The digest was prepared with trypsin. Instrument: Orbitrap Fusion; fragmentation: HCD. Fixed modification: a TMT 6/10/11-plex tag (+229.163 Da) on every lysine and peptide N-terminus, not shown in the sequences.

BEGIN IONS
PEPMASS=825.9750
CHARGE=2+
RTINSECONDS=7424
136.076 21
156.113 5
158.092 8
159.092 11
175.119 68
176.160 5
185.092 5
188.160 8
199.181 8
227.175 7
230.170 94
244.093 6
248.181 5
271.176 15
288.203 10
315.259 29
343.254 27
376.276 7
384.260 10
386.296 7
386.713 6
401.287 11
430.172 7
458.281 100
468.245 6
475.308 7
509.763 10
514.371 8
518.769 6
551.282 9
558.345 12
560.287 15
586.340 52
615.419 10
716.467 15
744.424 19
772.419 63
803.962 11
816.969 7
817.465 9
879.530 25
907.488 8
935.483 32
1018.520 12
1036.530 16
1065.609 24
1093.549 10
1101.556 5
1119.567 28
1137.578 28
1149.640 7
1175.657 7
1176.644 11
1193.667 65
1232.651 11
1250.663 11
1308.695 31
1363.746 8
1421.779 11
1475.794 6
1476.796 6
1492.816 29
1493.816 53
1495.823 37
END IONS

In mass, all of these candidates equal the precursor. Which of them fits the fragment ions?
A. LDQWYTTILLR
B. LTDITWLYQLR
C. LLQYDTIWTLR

A fits best. The counts of b and y ions that match are 19 for A, 5 for B and 5 for C.

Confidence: 0.99
Marked peaks: y1 175.119, y2 288.203, y3 401.287, y4 514.371, y5 615.419, y6 716.467, y7 879.530, y8 1065.609, y9 1193.667, y10 1308.695, b1 343.254, b2 458.281, b3 586.340, b4 772.419, b5 935.483, b6 1036.530, b7 1137.578, b8 1250.663, b9 1363.746, y1-17 158.092, y2-17 271.176, y3-17 384.260, y9-18 1175.657, y9-17 1176.644, b6-18 1018.520, b7-18 1119.567, b8-18 1232.651, a1 315.259, a3 558.345, a4 744.424, a5 907.488, prec-18^2+ 816.969, prec-17^2+ 817.465, IL-28 internal 199.181, IL internal 227.175, DQ internal 244.093, DQW internal 430.172, immonium Y 136.076, immonium W 159.092, cleaved tag 230.170